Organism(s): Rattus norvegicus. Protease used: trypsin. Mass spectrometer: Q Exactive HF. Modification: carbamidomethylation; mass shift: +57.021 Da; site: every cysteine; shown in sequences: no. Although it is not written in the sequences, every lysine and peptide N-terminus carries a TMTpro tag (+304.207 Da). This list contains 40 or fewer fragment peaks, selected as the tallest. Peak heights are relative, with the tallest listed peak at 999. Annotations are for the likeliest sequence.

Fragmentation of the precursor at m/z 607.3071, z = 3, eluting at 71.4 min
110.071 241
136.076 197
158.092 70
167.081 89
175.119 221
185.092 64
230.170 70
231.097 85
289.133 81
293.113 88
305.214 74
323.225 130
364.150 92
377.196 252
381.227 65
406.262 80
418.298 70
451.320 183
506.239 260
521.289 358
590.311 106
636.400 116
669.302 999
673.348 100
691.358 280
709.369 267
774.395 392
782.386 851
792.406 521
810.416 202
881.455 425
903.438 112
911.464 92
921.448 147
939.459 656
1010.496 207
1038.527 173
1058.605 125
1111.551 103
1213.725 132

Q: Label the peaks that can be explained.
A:
175.12	y1 +R
377.20	y3 +AM
506.24	y4 +E
669.30	y5 +Y
782.39	y6 +I
881.46	y7 +V
1010.50	y8 +E
1111.55	y9 +T
406.26	b1 +T
521.29	b2 +D
709.37	b4 +ST
810.42	b5 +T
939.46	b6 +E
1038.53	b7 +V
158.09	y1-NH3
289.13	y2-NH3
590.31	b3-H2O
691.36	b4-H2O
792.41	b5-H2O
921.45	b6-H2O
911.46	a6
231.10	int TE
293.11	int YE
364.15	int YEA
136.08	imm(Y)
305.21	tag ion

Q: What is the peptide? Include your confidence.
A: TDSTTEVIYEAMR
Est. probability: 0.99

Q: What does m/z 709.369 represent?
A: The peak at m/z 709.369 belongs to b4, i.e. the first 4 residues (TDST), charge 1+.